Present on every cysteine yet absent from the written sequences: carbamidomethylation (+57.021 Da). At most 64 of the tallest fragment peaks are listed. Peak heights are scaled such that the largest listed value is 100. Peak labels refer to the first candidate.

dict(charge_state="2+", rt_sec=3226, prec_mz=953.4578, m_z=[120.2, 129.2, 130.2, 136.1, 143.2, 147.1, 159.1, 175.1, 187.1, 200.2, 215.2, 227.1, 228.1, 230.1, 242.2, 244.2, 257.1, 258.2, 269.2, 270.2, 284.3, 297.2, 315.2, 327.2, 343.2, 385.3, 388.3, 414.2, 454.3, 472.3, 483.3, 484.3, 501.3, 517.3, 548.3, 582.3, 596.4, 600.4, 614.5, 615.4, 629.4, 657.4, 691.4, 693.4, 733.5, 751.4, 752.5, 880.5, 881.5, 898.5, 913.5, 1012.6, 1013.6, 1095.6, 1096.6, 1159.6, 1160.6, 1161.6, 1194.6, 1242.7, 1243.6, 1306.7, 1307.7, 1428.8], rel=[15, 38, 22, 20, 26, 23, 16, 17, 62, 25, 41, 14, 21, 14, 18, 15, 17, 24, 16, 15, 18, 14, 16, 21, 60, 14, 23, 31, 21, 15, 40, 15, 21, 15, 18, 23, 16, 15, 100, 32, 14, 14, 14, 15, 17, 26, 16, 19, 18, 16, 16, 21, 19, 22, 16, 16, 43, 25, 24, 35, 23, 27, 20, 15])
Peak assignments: 147.1 y1, 388.3 y3, 517.3 y4, 614.5 y5, 751.4 y6, 898.5 y7, 1012.6 y8, 1159.6 y9, 1306.7 y10, 215.2 b2, 343.2 b3, 414.2 b4, 501.3 b5, 600.4 b6, 129.2 y1-H2O, 257.1 y2-H2O, 258.2 y2-NH3, 596.4 y5-H2O, 733.5 y6-H2O, 483.3 b5-H2O, 582.3 b6-H2O, 187.1 a2, 315.2 a3, 880.5 y7-H2O or b15 2+, 120.2 F immonium, 615.4 y5 iso1, 752.5 y6 iso1, 1307.7 y10 iso1
Peptide call: DVQASVFM[Oxidation]NFHPELQK (prob. 0.99)
Explained intensity: 53%; Cleavages seen: 13 of 15; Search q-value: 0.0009; Residues the ladder does not order: D1-V2, L14-Q15

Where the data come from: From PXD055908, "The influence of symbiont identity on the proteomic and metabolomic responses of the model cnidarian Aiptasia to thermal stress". The sample was prepared from Exaiptasia diaphana. Experimental condition: material: host tissue fraction (symbionts removed). Proteins were digested with trypsin. Measured on Orbitrap Fusion Lumos (HCD). Fragments were measured at unit resolution, so match them within 0.5 m/z.